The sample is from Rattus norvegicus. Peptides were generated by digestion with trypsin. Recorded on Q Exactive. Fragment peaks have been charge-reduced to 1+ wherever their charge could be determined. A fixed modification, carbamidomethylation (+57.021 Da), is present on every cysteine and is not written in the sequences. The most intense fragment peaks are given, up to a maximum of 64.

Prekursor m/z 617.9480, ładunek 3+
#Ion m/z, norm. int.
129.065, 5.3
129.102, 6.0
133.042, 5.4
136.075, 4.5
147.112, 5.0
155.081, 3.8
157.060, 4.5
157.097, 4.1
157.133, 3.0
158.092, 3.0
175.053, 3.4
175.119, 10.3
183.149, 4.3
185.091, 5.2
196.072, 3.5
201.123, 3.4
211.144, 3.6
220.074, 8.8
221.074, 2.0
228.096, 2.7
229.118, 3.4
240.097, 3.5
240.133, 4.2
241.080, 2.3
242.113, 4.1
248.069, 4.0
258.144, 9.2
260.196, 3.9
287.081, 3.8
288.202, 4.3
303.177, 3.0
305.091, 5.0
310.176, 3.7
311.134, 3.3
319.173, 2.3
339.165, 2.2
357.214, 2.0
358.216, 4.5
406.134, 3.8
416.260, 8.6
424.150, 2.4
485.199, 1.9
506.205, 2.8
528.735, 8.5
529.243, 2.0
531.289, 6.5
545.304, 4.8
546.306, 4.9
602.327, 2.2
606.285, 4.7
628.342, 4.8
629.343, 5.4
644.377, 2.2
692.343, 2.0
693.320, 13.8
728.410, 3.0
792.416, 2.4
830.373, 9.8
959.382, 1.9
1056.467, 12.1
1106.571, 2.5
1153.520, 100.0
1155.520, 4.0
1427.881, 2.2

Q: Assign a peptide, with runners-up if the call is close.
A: CSGPSPLPPEHSGTEGSR - 0.99

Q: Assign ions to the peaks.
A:
* 175.119 = y1
* 319.173 = y3
* 606.285 = y6
* 693.320 = y7
* 830.373 = y8
* 1056.467 = y10
* 528.735 = y10(2+)
* 1153.520 = y11
* 248.069 = b2
* 305.091 = b3
* 158.092 = y1-NH3
* 287.081 = b3-H2O
* 133.042 = a1
* 220.074 = a2
* 155.081 = internal-GP
* 157.097 = internal-PS-CO
* 183.149 = internal-PL-CO
* 185.091 = internal-PS
* 211.144 = internal-PL
* 242.113 = internal-SGP
* 339.165 = internal-GPSP